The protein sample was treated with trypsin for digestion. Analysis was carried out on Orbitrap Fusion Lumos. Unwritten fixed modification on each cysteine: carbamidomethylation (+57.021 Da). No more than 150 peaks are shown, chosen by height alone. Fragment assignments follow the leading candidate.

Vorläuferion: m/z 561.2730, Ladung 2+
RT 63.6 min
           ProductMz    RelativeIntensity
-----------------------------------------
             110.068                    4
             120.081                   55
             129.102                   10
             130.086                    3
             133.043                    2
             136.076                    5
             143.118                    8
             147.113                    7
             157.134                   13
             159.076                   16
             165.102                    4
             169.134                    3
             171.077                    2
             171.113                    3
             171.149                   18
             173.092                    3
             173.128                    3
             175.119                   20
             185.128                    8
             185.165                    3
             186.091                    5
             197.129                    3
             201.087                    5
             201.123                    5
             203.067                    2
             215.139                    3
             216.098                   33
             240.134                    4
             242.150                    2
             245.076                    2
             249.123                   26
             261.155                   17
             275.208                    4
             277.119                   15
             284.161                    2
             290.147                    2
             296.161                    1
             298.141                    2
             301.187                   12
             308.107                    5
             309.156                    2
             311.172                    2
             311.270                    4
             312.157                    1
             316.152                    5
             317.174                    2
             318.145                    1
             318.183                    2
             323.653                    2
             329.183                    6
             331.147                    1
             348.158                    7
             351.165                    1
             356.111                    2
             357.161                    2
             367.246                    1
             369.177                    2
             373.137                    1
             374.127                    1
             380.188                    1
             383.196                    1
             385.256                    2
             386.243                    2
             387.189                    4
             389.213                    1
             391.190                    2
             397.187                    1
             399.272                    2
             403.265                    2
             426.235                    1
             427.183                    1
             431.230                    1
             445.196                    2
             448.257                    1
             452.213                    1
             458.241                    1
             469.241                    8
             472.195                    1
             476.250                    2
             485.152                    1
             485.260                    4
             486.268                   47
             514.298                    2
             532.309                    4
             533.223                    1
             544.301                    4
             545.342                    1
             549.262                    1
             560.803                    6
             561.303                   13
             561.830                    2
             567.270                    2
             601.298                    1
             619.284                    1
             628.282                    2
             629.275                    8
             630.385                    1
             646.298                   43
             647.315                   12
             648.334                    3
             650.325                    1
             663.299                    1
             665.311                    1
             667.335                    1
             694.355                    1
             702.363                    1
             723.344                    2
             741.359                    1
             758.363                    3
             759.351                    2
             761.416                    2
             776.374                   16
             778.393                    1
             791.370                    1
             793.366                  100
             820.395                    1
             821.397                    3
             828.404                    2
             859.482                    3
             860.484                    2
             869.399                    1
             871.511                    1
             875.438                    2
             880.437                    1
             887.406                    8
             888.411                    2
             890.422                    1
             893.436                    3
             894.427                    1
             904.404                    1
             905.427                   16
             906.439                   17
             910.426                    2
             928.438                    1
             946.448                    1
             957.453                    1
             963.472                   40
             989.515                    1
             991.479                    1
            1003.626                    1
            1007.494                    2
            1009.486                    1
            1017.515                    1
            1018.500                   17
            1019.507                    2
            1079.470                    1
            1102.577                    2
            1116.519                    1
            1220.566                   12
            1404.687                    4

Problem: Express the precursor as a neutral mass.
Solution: 1120.531 Da = 2 × (m/z − 1.00728).

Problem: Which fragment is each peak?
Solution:
175.119 y1
290.147 y2
389.213 y3
486.268 y4
646.298 y5
323.653 y5²⁺
793.366 y6
397.187 y6²⁺
963.472 y8
159.076 b2
216.098 b3
329.183 b4
476.250 b5
469.241 y4-NH3
628.282 y5-H2O
629.275 y5-NH3
946.448 y8-NH3
311.172 b4-H2O
458.241 b5-H2O
301.187 a4
448.257 a5
143.118 int(GL-CO)
169.134 int(PV-CO)
171.113 int(GL)
197.129 int(PV)
242.150 int(AGL)
308.107 int(FC)
312.157 int(PVD)
318.183 int(GLF)
357.161 int(CPV)
120.081 imm. F
133.043 imm. C(cam)

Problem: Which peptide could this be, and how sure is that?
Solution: SAGLFCPVDR (99%)

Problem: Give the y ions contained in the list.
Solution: y1, y2, y3, y4, y5, y6 and y8.

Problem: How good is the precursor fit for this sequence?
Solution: With a calculated m/z of 561.2740, the error comes to -1.9 ppm.

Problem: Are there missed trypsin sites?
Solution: The peptide contains none.